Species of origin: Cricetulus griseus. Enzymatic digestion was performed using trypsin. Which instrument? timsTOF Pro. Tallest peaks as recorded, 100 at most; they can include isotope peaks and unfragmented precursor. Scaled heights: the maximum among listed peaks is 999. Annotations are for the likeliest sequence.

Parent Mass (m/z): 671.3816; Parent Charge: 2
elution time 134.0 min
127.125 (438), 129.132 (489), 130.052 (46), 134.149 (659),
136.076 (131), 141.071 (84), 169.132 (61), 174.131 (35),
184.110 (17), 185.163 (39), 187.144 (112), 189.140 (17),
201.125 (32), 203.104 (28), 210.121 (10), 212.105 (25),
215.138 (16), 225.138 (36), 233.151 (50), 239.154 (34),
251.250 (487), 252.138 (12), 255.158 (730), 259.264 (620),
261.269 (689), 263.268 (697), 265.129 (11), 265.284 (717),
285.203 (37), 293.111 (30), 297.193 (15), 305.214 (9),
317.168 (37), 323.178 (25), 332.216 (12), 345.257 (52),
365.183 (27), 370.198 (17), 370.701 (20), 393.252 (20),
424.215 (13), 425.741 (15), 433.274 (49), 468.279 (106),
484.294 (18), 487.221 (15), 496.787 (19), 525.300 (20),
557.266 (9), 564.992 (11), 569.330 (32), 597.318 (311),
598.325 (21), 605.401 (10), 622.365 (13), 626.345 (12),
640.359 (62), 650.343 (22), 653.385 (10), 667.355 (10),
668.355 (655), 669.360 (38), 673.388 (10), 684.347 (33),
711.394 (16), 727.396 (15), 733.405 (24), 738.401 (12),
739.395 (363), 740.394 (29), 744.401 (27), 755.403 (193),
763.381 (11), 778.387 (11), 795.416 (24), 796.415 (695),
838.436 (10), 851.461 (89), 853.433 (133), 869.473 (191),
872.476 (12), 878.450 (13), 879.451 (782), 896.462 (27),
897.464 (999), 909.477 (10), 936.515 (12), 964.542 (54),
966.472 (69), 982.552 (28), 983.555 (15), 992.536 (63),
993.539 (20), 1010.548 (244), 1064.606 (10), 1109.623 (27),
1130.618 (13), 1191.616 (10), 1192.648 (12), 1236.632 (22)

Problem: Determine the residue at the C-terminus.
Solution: The residue is leucine or isoleucine (L/I).

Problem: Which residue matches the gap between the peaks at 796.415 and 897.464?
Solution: A difference of 101.049 is observed; it matches threonine (T), residue mass 101.048.

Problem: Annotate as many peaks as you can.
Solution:
- tag reporter, 127.13
- tag reporter, 129.13
- tag reporter, 134.15
- imm. Y, 136.08
- internal-VT, 201.13
- y2-H2O, 215.14
- y2, 233.15
- cleaved tag, 305.21
- y3, 332.22
- b1, 468.28
- a2, 569.33
- b2, 597.32
- b2 M+1, 598.33
- a3, 640.36
- b3-H2O, 650.34
- b3, 668.36
- b3 M+1, 669.36
- b4, 739.40
- b4 M+1, 740.39
- b5, 796.42
- a6, 869.47
- b6-H2O, 879.45
- b6, 897.46
- a7, 982.55
- a7 M+1, 983.56
- b7-H2O, 992.54
- b7-H2O M+1, 993.54
- b7, 1010.55
- b8, 1109.62
- b9-H2O, 1192.65

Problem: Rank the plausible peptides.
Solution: [TMTpro]-YEAAGTLVTL
Confidence: secure

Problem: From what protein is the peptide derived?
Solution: Coatomer subunit beta (Copb1, A0A8C2MCC1), residues 262 to 271.